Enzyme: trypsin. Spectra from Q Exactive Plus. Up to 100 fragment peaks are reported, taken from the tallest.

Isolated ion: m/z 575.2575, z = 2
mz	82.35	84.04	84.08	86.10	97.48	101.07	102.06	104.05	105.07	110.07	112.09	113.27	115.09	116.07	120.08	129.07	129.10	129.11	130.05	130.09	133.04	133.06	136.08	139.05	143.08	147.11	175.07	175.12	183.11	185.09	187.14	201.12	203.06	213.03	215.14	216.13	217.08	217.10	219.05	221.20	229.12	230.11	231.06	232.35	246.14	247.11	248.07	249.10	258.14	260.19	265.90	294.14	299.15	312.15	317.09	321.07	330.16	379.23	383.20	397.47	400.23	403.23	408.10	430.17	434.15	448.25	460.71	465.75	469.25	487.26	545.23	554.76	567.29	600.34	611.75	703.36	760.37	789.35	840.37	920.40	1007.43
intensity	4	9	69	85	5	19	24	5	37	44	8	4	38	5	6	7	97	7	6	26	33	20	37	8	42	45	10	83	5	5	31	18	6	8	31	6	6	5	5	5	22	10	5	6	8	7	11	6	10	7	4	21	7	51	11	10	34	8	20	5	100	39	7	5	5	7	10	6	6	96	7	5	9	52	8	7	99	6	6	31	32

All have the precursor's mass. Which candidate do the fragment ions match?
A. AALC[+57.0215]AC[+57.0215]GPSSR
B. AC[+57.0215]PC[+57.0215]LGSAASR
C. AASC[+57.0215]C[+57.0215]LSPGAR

Candidate C. Totals of matched b and y ions: 3 for A, 1 for B and 10 for C.

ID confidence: highly likely, 90%
Assigned peaks:
175.12 y1
400.23 y4
487.26 y5
600.34 y6
760.37 y7
920.40 y8
460.71 y8++
1007.43 y9
143.08 b2
230.11 b3
383.20 y4-NH3
469.25 y5-H2O
115.09 a2
101.07 internal GA-CO
129.07 internal GA
183.11 internal LS-H2O
185.09 internal SP
201.12 internal LS
248.07 internal SC[+57.0215]
321.07 internal C[+57.0215]C[+57.0215]
408.10 internal SC[+57.0215]C[+57.0215]
86.10 imm. L/I
112.09 imm. R-NH3
129.11 imm. R
133.04 imm. C(cam)